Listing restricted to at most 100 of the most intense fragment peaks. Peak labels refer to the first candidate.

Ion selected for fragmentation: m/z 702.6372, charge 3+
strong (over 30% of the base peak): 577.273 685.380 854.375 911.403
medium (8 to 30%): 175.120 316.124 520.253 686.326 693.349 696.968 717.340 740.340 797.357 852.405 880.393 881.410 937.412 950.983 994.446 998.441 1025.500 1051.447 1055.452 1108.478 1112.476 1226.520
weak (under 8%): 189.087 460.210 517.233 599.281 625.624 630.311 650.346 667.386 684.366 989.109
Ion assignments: y1 (175.120), b11-H2O++ (460.210), b13-H2O++ (517.233), y6 (520.253), y7 (577.273), parent-NH3+++ (696.968), b9 (717.340), y8 (740.340), y9 (797.357), a10 (852.405), y10 (854.375), b10 (880.393), y11 (911.403), b11 (937.412), b12 (994.446), y12 (998.441), b13 (1051.447), y13 (1055.452), b14 (1108.478), y14 (1112.476), y16 (1226.520)
Proposed peptide: GSR[Methyl]GGSGGSYGGGGSGGGYGGGSGSR
Estimated probability: 75%
Neutral mass: 2104.890 Da

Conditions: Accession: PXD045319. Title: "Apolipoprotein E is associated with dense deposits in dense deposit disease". The sample was obtained from Homo sapiens. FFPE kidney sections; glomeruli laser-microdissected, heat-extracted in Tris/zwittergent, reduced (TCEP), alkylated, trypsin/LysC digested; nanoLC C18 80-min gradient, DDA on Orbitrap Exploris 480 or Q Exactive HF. Protease used: trypsin.